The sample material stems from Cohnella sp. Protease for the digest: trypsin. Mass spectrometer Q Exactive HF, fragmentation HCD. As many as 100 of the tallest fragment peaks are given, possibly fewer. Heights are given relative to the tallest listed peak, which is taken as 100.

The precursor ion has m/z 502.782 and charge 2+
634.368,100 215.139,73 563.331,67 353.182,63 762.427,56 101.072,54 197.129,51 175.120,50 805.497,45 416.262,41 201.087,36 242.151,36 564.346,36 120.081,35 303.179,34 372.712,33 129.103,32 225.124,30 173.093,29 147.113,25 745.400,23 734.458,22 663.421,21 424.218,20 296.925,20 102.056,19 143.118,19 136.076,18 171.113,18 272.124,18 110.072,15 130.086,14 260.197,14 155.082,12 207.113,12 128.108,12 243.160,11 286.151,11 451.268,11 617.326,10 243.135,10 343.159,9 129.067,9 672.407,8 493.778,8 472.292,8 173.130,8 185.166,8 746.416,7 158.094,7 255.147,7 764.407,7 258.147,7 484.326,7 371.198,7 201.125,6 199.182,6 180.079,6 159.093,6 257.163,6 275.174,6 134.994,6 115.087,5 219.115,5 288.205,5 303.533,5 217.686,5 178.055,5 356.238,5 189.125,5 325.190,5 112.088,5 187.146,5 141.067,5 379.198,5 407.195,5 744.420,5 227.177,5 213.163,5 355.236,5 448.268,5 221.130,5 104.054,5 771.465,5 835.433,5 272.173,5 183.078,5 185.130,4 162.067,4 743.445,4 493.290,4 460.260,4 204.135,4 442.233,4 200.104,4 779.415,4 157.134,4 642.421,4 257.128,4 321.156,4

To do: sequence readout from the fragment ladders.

The precursor m/z of 502.782 at charge 2+ translates to a neutral mass of 1003.549 Da.

The y series is read from the C-terminus and starts from water plus a proton (19.018):
y1 175.120: +156.102 = R
y2 303.179: +128.059 = Q
y3 416.262: +113.083 = L/I
y4 563.331: +147.069 = F
y5 634.368: +71.037 = A
y6 762.427: +128.059 = Q
From the last y ion to the whole peptide (MH+): 242.13 = tentatively E + L/I, or K + N, order unknown

From a start of one proton (1.007), the b ions read from the N-terminal end:
b2 243.135: +242.128 = tentatively E + L/I, or K + N, order unknown
b3 371.198: +128.063 = Q
b4 442.233: +71.035 = A

Putting the steps together: [242.128]QAFLQR. This is not a full sequence. Read L as L or I.

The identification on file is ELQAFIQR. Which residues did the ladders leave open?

Gap 242.128 -> EL (242.127)
Its calculated mass is 1003.545 Da, and the precursor gives 1003.549.

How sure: 99%
Peak labels:
y_1	175.120
y_2	303.179
y_3	416.262
y_4	563.331
y_5	634.368
y_6	762.427
b_2	243.135
b_3	371.198
b_4	442.233
y_1-NH3	158.094
y_2-NH3	286.151
y_6-NH3	745.400
b_2-H2O	225.124
b_3-H2O	353.182
b_4-H2O	424.218
a_1	102.056
a_2	215.139
parent-H2O(2+)	493.778
internal-QA	200.104
internal-AF	219.115
internal-LQ	242.151
internal-LQAF	460.260
Imm-Q	101.072
Imm-R-NH3	112.088
Imm-F	120.081
Apparently also in the isolation window: AEAAVLLYR/2 at m/z 503.29, with b_2 201.087, b_3 272.124, y_3 451.268, y_5 663.421, y_6 734.458, y_7 805.497